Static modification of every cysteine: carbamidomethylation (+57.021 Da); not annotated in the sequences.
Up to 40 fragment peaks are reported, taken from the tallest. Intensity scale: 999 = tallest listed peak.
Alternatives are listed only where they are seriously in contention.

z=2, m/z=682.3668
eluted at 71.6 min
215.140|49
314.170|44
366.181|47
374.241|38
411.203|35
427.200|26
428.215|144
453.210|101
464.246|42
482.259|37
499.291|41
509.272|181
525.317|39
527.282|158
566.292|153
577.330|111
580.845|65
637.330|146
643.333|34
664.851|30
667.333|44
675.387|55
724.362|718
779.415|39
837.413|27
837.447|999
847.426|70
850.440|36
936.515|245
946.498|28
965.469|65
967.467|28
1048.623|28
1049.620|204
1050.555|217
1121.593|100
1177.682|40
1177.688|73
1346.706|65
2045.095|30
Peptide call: ELANVISAIYDR
Posterior probability: 99%
PTMs: none
Molecular formula: C60H98N16O20
Calculated mass: 1362.7143 Da
Precursor mass error: +3.5 ppm
Explained intensity: 71%
Cleavages seen: 8 of 11
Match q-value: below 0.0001
Observed mass: 1362.719 Da
Labelled peaks: 453.210 y3 +YDR; 566.292 y4 +I; 637.330 y5 +A; 724.362 y6 +S; 837.447 y7 +I; 936.515 y8 +V; 1050.555 y9 +N; 1121.593 y10 +A; 314.170 b3 +ELA; 428.215 b4 +N; 527.282 b5 +V; 509.272 b5-H2O; 215.140 a2; 499.291 a5

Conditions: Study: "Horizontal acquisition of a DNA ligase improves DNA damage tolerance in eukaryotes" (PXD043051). The biological material was derived from Adineta vaga. Sample conditions: material: whole animal soluble protein extract. Peptides were generated by digestion with trypsin. Spectra from timsTOF Pro.